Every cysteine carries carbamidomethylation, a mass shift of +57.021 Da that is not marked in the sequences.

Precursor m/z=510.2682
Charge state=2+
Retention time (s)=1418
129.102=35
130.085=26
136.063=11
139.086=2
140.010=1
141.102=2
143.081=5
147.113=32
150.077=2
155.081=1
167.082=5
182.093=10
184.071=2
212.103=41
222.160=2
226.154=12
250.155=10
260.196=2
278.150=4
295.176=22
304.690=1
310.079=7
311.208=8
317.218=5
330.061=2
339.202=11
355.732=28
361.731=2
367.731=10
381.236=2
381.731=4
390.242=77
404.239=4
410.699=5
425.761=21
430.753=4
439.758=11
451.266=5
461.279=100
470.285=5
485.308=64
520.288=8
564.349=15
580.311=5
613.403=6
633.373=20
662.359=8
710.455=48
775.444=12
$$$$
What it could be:
#1 AAS(+79.97)PKPAGLK (near certain, 99%)
PTMs: phosphorylation on S3; Formula: C42H75N12O15P; Calculated monoisotopic mass: 1018.5212 Da; Precursor error: +0.6 ppm; Matched intensity: 77%; Cleavages seen: 7 of 9; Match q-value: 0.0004; Species: Homo sapiens; Observed mass: 1018.522 Da
Fragment annotation: {"y1": 147.11, "y2": 260.20, "y3": 317.22, "y5": 485.31, "y6": 613.40, "y7": 710.46, "y7(2+)": 355.73, "b2": 143.08, "b3": 310.08, "y1-18": 129.10, "y1-17": 130.09, "y8-98(2+)": 390.24, "y9-98(2+)": 425.76, "b3-98": 212.10, "b8-98": 662.36, "b9-98": 775.44, "prec-98(2+)": 461.28, "internal PK": 226.15, "internal PAGL": 339.20, "internal PKPAG": 451.27, "internal PKPAGL": 564.35}

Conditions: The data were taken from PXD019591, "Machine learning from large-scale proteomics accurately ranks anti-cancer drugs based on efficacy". This sample is of Homo sapiens origin. Urea lysis, trypsin digestion, Oasis HLB desalting, TiO2 phosphopeptide enrichment; LC-MS/MS on Dionex UltiMate 3000 with Q Exactive Plus, 60 min gradient, data-dependent HCD acquisition. Protease used: trypsin. These spectra were measured on Q Exactive Plus.